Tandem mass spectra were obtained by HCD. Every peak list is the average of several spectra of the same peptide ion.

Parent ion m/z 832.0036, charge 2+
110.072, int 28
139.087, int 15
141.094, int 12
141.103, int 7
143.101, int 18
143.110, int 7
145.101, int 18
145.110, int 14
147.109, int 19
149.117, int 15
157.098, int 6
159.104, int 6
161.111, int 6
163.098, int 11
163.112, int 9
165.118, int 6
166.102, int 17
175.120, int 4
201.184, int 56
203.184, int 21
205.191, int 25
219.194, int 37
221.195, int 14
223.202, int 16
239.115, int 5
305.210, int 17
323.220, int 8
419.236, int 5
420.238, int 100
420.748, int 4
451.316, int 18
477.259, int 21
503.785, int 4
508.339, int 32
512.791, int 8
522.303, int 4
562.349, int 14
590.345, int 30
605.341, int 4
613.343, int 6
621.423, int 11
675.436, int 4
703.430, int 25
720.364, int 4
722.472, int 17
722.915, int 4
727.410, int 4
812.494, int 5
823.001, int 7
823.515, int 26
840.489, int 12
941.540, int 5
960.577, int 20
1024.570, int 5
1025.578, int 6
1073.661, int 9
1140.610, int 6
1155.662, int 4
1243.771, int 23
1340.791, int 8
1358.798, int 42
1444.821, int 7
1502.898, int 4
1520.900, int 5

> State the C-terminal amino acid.
Lysine (K)

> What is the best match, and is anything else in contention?
[+304.2054]-N[+0.9840]GIIHTTIGK[+304.2054] (prob. 99%)

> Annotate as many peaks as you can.
imm H = 110.072; int HT = 239.115; tag ion = 305.210; b1 = 420.238; b5²⁺ = 420.748; y1 = 451.316; b2 = 477.259; y2 = 508.339; b7-H2O²⁺ = 512.791; a3 = 562.349; b3 = 590.345; y3 = 621.423; a4 = 675.436; b4 = 703.430; y4 = 722.472; a5 = 812.494; p-H2O²⁺ = 823.001; y5 = 823.515; b5 = 840.489; b6 = 941.540; y6 = 960.577; b7-H2O = 1024.570; b7-H2O 13C = 1025.578; y7 = 1073.661; b8 = 1155.662; y9 = 1243.771

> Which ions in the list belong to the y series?
y1, y2, y3, y4, y5, y6, y7 and y9.

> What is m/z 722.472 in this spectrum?
Ion: y4. m/z: 722.472. Corresponds to the last 4 residues (TIGK), charge 1+.

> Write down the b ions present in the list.
b1, b2, b3, b4, b5, b6 and b8.

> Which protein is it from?
Large ribosomal subunit protein uL1 (rplA, P0A7L0), residues 168 to 177.